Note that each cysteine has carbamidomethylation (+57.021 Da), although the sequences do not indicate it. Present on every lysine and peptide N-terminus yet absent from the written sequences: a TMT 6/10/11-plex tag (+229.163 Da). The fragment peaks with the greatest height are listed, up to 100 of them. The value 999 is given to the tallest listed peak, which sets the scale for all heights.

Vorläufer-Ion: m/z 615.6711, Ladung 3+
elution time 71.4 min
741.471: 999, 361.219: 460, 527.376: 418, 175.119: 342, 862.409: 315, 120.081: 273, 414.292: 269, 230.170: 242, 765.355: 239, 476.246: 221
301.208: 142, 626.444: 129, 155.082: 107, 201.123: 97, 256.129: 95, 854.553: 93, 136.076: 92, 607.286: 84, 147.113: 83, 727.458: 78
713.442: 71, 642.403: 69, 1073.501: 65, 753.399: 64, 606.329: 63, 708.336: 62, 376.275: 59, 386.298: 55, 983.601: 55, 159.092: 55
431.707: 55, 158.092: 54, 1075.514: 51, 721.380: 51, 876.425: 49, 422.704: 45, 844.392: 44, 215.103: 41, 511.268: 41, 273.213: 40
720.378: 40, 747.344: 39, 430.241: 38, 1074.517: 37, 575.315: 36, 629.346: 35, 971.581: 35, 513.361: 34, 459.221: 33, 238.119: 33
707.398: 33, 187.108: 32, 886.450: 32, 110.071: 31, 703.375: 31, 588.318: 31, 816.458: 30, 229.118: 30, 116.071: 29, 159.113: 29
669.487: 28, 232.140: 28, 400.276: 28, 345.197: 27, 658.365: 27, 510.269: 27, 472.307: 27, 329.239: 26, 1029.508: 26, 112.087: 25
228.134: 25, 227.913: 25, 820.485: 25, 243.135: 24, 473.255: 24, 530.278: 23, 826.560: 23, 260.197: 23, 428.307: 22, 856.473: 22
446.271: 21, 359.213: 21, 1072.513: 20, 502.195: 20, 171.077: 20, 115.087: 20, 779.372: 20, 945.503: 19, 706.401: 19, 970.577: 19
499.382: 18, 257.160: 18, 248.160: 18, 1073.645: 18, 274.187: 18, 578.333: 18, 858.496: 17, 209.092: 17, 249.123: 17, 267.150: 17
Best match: AILVDLEPGTMDSVR
Confidence in the match: high
PTMs: only the fixed ones; Theoretical neutral mass: 1843.9916 Da; Error: -0.1 ppm; Intensity explained: 68%; Cleavages seen: 14 of 14; Measured neutral mass: 1843.991 Da
Assigned peaks:
m/z 112.087: immonium R-NH3
m/z 155.082: internal-PG
m/z 158.092: y1-NH3
m/z 159.113: internal-SV-CO
m/z 175.119: y1
m/z 187.108: internal-SV
m/z 201.123: internal-DL-CO
m/z 215.103: internal-VD
m/z 229.118: internal-DL
m/z 230.170: whole tag
m/z 238.119: internal-PGT-H2O
m/z 243.135: internal-LE
m/z 256.129: internal-PGT
m/z 257.160: y2-NH3
m/z 273.213: a1
m/z 274.187: y2
m/z 301.208: b1
m/z 361.219: y3
m/z 386.298: a2
m/z 414.292: b2
m/z 422.704: y8-H2O²⁺
m/z 431.707: y8²⁺
m/z 459.221: y4-NH3
m/z 476.246: y4
m/z 499.382: a3
m/z 502.195: internal-PGTMD
m/z 527.376: b3
m/z 607.286: y5
m/z 626.444: b4
m/z 708.336: y6
m/z 741.471: b5
m/z 747.344: y7-H2O
m/z 765.355: y7
m/z 826.560: a6
m/z 844.392: y8-H2O
m/z 854.553: b6
m/z 862.409: y8
m/z 983.601: b7

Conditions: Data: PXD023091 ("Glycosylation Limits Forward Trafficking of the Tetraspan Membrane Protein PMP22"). The sample was prepared from Homo sapiens. Recorded for this sample: strain: HEK293; material: cell lysate; treatment: anti-myc co-immunoprecipitation (PMP22 bait); extract: anti-myc immunoprecipitate; method: TMT 6-plex, MudPIT LC-MS/MS. The protein sample was treated with trypsin for digestion. The experiment used HCD for fragmentation.